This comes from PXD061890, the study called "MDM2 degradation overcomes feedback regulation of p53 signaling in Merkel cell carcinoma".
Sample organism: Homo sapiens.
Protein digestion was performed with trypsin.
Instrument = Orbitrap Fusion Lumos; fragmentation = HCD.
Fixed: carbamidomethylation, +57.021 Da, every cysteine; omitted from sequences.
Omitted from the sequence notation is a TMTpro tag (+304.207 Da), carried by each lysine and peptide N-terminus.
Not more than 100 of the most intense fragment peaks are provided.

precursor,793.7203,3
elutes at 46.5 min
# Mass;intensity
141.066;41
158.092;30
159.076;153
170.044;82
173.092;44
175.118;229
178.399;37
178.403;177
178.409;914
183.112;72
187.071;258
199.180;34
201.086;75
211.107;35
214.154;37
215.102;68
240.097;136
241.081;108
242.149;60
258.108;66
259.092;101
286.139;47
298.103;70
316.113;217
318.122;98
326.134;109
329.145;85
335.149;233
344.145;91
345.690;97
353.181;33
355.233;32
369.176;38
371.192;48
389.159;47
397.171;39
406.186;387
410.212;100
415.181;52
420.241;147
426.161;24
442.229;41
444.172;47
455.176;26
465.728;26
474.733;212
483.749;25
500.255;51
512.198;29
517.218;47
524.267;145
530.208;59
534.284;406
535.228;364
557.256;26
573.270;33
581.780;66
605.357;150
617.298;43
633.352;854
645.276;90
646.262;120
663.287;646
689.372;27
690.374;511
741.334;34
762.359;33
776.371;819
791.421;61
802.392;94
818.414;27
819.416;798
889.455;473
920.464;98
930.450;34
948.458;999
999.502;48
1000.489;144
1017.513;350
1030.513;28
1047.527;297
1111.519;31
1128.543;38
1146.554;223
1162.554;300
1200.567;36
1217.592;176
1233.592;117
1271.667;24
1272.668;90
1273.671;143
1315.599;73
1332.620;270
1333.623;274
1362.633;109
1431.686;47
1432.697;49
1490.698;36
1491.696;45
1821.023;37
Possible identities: {"DNVGEEVDAEQLIQEACR": "near certain"}
Chemical formula: C91[13C]7H160N26[15N]2O38S | Calculated mass: 2378.1345 Da | Mass error: +1.9 ppm | Matched intensity: 81% | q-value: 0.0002 | Organism: Homo sapiens | Order not fixed by the main ion series: none
Fragment matches:
| m/z | ion |
|---|---|
| 175.118 | y1 +R |
| 335.149 | y2 +C |
| 406.186 | y3 +A |
| 535.228 | y4 +E |
| 663.287 | y5 +Q |
| 776.371 | y6 +I |
| 889.455 | y7 +L |
| 1017.513 | y8 +Q |
| 1146.554 | y9 +E |
| 1217.592 | y10 +A |
| 1332.620 | y11 +D |
| 1431.686 | y12 +V |
| 420.241 | b1 +D |
| 534.284 | b2 +N |
| 633.352 | b3 +V |
| 690.374 | b4 +G |
| 819.416 | b5 +E |
| 948.458 | b6 +E |
| 1047.527 | b7 +V |
| 1162.554 | b8 +D |
| 1233.592 | b9 +A |
| 1362.633 | b10 +E |
| 1490.698 | b11 +Q |
| 158.092 | y1-NH3 |
| 318.122 | y2-NH3 |
| 389.159 | y3-NH3 |
| 517.218 | y4-H2O |
| 645.276 | y5-H2O |
| 646.262 | y5-NH3 |
| 999.502 | y8-H2O |
| 1000.489 | y8-NH3 |
| 500.255 | y8-H2O²⁺ |
| 1128.543 | y9-H2O |
| 1200.567 | y10-NH3 |
| 1315.599 | y11-NH3 |
| 802.392 | b5-NH3 |
| 930.450 | b6-H2O |
| 605.357 | a3 |
| 791.421 | a5 |
| 920.464 | a6 |
| 159.076 | internal-GE-CO |
| 173.092 | internal-AE-CO |
| 187.071 | internal-GE |
| 201.086 | internal-AE |
| 214.154 | internal-QL-CO |
| 215.102 | internal-VD |
| 240.097 | internal-EQ-H2O |
| 241.081 | internal-EE-H2O |
| 242.149 | internal-QL |
| 258.108 | internal-EQ |
| 259.092 | internal-EE |
| 286.139 | internal-VGE |
| 298.103 | internal-GEE-H2O |
| 316.113 | internal-GEE |
| 326.134 | internal-EVD-H2O |
| 329.145 | internal-AEQ |
| 344.145 | internal-EVD |
| 353.181 | internal-EQL-H2O |
| 355.233 | internal-QLI |
| 371.192 | internal-EQL |
| 415.181 | internal-VGEE |
| 442.229 | internal-AEQL |
| 444.172 | internal-DAEQ |
| 1333.623 | y11 iso1 |
| 1432.697 | y12 iso1 |
| 1491.696 | b11 iso1 |